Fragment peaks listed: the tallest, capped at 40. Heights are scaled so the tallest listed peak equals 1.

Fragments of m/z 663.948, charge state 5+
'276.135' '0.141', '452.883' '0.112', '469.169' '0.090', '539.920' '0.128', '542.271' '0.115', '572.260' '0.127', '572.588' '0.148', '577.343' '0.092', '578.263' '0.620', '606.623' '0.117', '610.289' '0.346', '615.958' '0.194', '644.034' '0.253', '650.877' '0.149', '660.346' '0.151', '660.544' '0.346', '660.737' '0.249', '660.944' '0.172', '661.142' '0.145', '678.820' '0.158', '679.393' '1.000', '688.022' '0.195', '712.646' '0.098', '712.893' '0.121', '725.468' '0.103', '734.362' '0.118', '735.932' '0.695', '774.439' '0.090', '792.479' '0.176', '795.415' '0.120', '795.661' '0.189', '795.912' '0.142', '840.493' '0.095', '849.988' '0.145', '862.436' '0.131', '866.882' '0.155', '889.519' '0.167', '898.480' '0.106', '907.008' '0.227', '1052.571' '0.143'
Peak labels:
577.343,y11 2+
650.877,y12 2+
679.393,y13 2+
735.932,y14 2+
792.479,y15 2+
849.988,y16 2+
907.008,y17 2+
469.169,b4
610.289,b11 2+
678.820,b12 2+
452.883,b12 3+
539.920,b14 3+
866.882,b15 2+
578.263,b15 3+
615.958,b16 3+
660.346,p-H2O 5+
660.544,p-NH3 5+
First choice: HSEDTADRPPLHFNDLLGFGPRSQGIVLAR (very likely)
Molecular formula: C146H227N45O44
Intensity explained: 59%
Cleavages seen: 10 of 29
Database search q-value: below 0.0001
Source protein: Cytochrome P450 (Cyp2d22, Q9JKY7)
Taxon: Mus musculus

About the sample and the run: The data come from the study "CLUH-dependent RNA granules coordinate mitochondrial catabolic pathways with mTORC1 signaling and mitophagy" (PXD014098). This one is from Mus musculus. Proteins extracted in 4% SDS, acetone precipitated, reduced/alkylated, LysC/trypsin digested, SDB-RPS StageTip desalted; Easy nLC 1000 with 50 cm C18 column, 240 min gradient, Q Exactive Plus DDA top10 HCD; MaxQuant LFQ. Experimental condition: material: primary hepatocytes; genotype: liver-specific Cluh knockout. Proteolytic enzyme: trypsin. These are HCD spectra.